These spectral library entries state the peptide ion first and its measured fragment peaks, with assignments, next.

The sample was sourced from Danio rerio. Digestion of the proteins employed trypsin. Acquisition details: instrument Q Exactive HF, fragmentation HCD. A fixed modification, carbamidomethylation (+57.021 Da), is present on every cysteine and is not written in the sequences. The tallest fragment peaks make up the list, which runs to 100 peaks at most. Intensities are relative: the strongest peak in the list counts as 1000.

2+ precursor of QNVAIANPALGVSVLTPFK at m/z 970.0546
(155.118 110)
(159.092 55)
(183.112 78)
(187.108 89)
(198.088 57)
(200.139 1000)
(211.108 66)
(212.103 55)
(214.118 55)
(215.103 113)
(225.098 100) [b2-H2O]
(226.082 69) [b2-NH3]
(228.134 606)
(243.109 280) [b2]
(285.156 74) [internal-NVA]
(297.156 108)
(303.976 130)
(304.019 58)
(324.165 115) [b3-H2O]
(325.150 311) [b3-NH3]
(326.137 81)
(328.186 95)
(342.177 313) [b3]
(343.161 850)
(359.171 60)
(368.192 54)
(391.236 285) [y3]
(395.203 141) [b4-H2O]
(396.187 422) [b4-NH3]
(413.214 383) [b4]
(414.230 117)
(442.230 435)
(481.275 90)
(492.281 158) [y4]
(508.287 82) [b5-H2O]
(509.273 190) [b5-NH3]
(526.302 132) [b5]
(555.311 90)
(567.288 57)
(580.309 107) [b6-NH3]
(597.334 88) [b6]
(605.363 59) [y5]
(645.262 199)
(662.290 689)
(684.353 77)
(693.360 76) [b7-H2O]
(694.356 97) [b7-NH3]
(711.385 61) [b7]
(791.470 125) [y7]
(793.461 55)
(799.352 110)
(899.982 90)
(900.386 146)
(922.496 61)
(947.553 276) [y9]
(948.541 109)
(955.495 86)
(961.048 111) [precursor-H2O++]
(961.549 158) [precursor-NH3++]
(964.008 96)
(964.517 126)
(1013.480 85)
(1019.519 95)
(1028.527 95)
(1048.540 54)
(1060.634 76) [y10]
(1078.020 114)
(1085.559 74)
(1096.539 56)
(1105.555 239)
(1114.068 494)
(1127.557 63)
(1132.672 60)
(1161.068 94)
(1169.581 149)
(1170.064 231)
(1178.588 394)
(1217.624 80)
(1226.635 189)
(1227.112 236)
(1228.731 767) [y12]
(1235.130 442)
(1276.148 80)
(1284.652 118)
(1333.673 166)
(1342.196 221)
(1342.743 437)
(1343.771 314)
(1353.715 76)
(1413.810 465) [y14]
(1424.788 88)
(1456.768 55)
(1526.888 190) [y15]
(1538.807 91)
(1565.842 106)
(1597.933 170) [y16]
(1599.926 61)
(1670.888 56)
(1694.880 73)
(1807.958 68)
Est. probability: 99%